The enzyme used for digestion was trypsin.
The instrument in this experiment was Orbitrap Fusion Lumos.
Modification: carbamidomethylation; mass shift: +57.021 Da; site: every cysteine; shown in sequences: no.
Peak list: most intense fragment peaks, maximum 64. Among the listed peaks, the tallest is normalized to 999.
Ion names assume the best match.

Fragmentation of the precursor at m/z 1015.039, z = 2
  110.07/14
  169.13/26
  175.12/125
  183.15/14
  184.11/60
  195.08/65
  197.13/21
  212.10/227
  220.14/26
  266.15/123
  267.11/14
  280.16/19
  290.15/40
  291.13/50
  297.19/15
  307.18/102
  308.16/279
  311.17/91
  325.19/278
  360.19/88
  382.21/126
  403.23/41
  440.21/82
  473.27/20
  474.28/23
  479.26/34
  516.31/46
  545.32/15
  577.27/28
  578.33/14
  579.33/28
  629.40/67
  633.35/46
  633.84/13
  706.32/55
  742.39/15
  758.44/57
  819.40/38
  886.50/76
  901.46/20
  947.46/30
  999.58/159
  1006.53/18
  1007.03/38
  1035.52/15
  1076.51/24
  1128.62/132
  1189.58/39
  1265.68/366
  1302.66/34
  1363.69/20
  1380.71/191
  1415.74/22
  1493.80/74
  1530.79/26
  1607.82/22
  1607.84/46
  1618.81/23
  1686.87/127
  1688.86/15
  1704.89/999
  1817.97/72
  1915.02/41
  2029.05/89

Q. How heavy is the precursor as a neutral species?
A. 2028.063 Da, from (m/z − 1.00728) × 2.

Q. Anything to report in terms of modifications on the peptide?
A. Modifications to report: none.

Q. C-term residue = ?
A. R, arginine.

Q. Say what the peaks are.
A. 175.12 y1; 290.15 y2; 403.23 y3; 516.31 y4; 629.40 y5; 758.44 y6; 886.50 y7; 999.58 y8; 1128.62 y9; 1265.68 y10; 633.35 y10²⁺; 1380.71 y11; 1493.80 y12; 1607.84 y13; 1704.89 y14; 1817.97 y15; 1915.02 y16; 212.10 b2; 325.19 b3; 1363.69 y11-NH3; 1686.87 y14-H2O; 195.08 b2-NH3; 307.18 b3-H2O; 308.16 b3-NH3; 184.11 a2; 297.19 a3; 267.11 internal HE; 440.21 internal PNID; 577.27 internal PNIDH; 706.32 internal PNIDHE; 110.07 H immonium

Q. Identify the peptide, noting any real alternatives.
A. NPLPNIDHELQELLIDR [high]

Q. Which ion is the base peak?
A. m/z 1704.89 is identified as y14, representing the last 14 residues (PNIDHELQELLIDR), charge 1+.